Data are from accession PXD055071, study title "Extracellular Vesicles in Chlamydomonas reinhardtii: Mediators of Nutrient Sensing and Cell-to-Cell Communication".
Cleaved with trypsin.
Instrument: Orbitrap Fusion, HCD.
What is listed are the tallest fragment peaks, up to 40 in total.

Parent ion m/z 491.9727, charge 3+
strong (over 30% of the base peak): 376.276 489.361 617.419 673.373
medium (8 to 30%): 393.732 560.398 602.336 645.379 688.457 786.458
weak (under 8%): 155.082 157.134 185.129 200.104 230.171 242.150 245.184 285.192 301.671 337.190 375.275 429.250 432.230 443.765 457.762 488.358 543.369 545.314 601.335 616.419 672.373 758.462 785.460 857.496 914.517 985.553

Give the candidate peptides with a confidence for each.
{"(+229.16)-DSLGALAGAIK(+229.16)": 0.99}

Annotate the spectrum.
157.134 int. AL-CO, 185.129 int. AL, 200.104 int. AGA, 230.171 intact tag, 242.150 int. LGA, 245.184 y2 2+, 376.276 y1, 432.230 b2, 489.361 y2, 543.369 y3-NH3, 545.314 b3, 560.398 y3, 602.336 b4, 617.419 y4, 645.379 a5, 673.373 b5, 688.457 y5, 758.462 a6, 786.458 b6, 857.496 b7, 914.517 b8, 985.553 b9